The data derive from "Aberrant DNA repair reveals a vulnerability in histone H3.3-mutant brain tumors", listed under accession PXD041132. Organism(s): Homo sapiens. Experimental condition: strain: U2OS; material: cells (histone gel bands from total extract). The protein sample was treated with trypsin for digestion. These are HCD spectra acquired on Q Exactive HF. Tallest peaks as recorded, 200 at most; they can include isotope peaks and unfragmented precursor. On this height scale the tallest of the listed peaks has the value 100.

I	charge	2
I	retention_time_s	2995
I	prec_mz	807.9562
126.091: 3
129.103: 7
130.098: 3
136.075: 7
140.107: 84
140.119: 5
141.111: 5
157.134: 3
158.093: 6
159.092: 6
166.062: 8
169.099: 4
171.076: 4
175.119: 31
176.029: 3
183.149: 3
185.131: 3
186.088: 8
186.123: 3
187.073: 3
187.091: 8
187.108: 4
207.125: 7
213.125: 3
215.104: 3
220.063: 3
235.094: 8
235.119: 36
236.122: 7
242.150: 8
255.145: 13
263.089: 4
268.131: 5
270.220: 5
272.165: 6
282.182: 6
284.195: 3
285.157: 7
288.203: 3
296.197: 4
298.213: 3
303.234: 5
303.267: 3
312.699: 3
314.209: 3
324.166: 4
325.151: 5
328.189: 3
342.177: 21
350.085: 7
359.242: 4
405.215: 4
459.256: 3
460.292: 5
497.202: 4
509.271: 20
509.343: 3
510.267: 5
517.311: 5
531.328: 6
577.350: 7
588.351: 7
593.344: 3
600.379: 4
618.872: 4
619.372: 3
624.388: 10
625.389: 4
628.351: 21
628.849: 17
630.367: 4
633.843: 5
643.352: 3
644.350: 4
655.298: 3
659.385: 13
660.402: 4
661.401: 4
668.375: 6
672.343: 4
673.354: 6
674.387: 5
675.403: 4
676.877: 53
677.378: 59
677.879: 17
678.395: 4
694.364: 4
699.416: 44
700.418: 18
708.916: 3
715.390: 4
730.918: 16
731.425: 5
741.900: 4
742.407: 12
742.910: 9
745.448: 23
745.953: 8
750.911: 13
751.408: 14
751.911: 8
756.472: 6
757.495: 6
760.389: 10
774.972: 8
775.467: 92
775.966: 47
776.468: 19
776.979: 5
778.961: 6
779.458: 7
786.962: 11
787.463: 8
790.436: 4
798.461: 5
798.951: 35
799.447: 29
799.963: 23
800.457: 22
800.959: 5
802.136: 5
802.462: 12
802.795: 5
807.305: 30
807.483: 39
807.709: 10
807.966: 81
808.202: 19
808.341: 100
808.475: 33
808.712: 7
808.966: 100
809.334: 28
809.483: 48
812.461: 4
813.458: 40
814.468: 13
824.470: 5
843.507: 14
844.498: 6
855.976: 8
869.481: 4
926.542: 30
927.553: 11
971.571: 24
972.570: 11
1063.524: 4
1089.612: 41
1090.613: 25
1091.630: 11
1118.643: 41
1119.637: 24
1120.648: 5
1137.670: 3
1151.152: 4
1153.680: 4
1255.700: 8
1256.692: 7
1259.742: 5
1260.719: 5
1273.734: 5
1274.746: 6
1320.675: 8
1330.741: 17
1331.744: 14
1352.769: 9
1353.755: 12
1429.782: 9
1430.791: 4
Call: QGVGK(prop)YINPAATK(prop)R 90%
Modifications: propionylation on K5 and propionylation on K13 | Formula: C72H119N21O21 | Precursor mass error: +5.5 ppm | Intensity explained: 22% | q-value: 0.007 | Precursor neutral mass: 1613.898 Da | Residues whose order the peaks leave open: Q1-G2, P9-A10
Ion assignments: 136.075 is immonium Y, 158.093 is a2, 175.119 is y1, 186.088 is b2, 268.131 is b3-NH3, 285.157 is b3, 324.166 is b4-H2O, 325.151 is b4-NH3, 342.177 is b4, 359.242 is y2, 405.215 is internal GK(prop)Y, 460.292 is y3, 509.271 is b5-NH3, 531.328 is y4, 672.343 is b6-NH3, 699.416 is y6, 700.418 is y6 M+1, 798.951 is parent-H2O^2, 799.447 is parent-H2O^2 M+1, 802.462 is b7, 813.458 is y7, 814.468 is y7 M+1, 926.542 is y8, 927.553 is y8 M+1, 1089.612 is y9, 1090.613 is y9 M+1, 1255.700 is y10-H2O, 1273.734 is y10, 1274.746 is y10 M+1, 1330.741 is y11, 1331.744 is y11 M+1